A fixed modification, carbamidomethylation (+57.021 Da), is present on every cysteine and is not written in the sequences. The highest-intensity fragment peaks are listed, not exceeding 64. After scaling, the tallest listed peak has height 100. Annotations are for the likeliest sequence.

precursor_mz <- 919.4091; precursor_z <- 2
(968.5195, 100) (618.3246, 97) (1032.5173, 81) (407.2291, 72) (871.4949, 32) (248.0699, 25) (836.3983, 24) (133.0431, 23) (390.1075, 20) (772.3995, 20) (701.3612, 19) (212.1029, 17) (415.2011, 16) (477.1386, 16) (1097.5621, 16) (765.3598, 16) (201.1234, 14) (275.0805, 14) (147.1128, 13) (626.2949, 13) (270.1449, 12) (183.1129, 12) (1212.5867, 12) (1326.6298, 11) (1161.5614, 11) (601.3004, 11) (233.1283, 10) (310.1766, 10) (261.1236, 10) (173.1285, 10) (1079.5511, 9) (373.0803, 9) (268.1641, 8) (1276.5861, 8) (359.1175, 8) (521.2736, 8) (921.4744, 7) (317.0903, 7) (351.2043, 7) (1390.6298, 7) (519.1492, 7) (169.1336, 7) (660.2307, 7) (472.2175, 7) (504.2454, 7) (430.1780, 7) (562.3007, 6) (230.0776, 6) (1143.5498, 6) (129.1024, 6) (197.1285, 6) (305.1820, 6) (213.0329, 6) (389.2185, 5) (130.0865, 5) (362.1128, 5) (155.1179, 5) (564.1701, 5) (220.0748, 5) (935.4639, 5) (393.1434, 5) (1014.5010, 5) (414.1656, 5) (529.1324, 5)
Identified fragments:
968.5195: y(9)-CH4SO
618.3246: y(5)
1032.5173: y(9)
407.2291: y(3)
248.0699: int(SC)
836.3983: y(7)
133.0431: immonium C(cam)
390.1075: int(CND)
772.3995: y(7)-CH4SO
701.3612: y(6)-CH4SO
212.1029: int(PN)
415.2011: int(PVAM[+15.9949])
477.1386: int(SCND)
1097.5621: y(10)-CH4SO
765.3598: y(6)
201.1234: b(2)
275.0805: int(CN)
147.1128: y(1)
626.2949: int(PVAM[+15.9949]PN)
270.1449: b(3)-H2O
183.1129: b(2)-H2O
1212.5867: y(11)-CH4SO
1326.6298: y(12)-CH4SO
1161.5614: y(10)
601.3004: y(5)-NH3
233.1283: int(PY-CO)
310.1766: y(2)
261.1236: int(PY)
173.1285: a(2)
268.1641: int(PVA)
1276.5861: y(11)
359.1175: int(NDE)
521.2736: y(4)
1390.6298: y(12)
519.1492: int(CNDE)
169.1336: int(PV-CO)
660.2307: b(6)-NH3
472.2175: int(PNPY)
504.2454: y(4)-NH3
430.1780: b(4)-H2O
230.0776: int(ND)
1143.5498: y(10)-H2O
129.1024: y(1)-H2O
197.1285: int(PV)
389.2185: y(3)-H2O
130.0865: y(1)-NH3
362.1128: int(SCN)
220.0748: int(SC-CO)
935.4639: y(8)
Peptide matches:
* LSSCNDEPVAM[+15.9949]PNPYK: 0.99
PTMs: oxidation on M11; Formula: C77H120N20O28S2; Theoretical neutral mass: 1836.8022 Da; Bonds covered: 13 of 15; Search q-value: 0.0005; Neutral mass: 1836.804 Da; Residues the ladder does not order: L1-S2, S3-C4

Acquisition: The study covers Spodoptera frugiperda and Trichoplusia ni. Sample details: strain: Sf21; material: cells; extract: tryptic peptides, high pH reversed-phase prefractionated; method: MaxQuant Andromeda peak list, HCD FTMS. The digesting enzyme was trypsin. Peaks come from MaxQuant's processed lists, in which most multiply charged fragments are given as 1+.